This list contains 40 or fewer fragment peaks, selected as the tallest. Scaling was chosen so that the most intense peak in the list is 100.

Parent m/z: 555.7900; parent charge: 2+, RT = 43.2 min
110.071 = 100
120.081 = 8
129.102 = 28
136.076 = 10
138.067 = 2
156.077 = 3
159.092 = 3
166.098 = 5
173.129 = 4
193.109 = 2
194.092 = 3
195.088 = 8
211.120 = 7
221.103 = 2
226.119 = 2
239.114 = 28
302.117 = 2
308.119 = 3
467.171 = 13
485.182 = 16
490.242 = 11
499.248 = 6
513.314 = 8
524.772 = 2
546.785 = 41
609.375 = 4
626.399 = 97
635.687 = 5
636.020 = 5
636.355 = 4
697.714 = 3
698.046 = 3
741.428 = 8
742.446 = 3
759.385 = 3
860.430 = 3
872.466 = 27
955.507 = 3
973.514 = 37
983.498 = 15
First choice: HTMDPQLRL, 99%
Mods: none; Elemental formula: C47H79N15O14S; Explained intensity: 74%; Bond coverage: 5 of 8; Measured neutral mass: 1109.565 Da; Order taken from the database: P5-R8
Explained peaks: 110.071 is immonium H; 626.399 is y5; 546.785 is precursor-18^2; 973.514 is y8; 239.114 is b2; 872.466 is y7; 485.182 is b4; 467.171 is b4-18; 490.242 is b8^2; 741.428 is y6; 211.120 is a2; 609.375 is y5-17; 955.507 is y8-18; 226.119 is internal PQ; 221.103 is b2-18

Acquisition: The study covers Escherichia coli and Homo sapiens. Sample conditions: strain: A549; material: cells. Note that the peptides were measured with no protease digestion. Data were collected with HCD fragmentation on Orbitrap Exploris 480.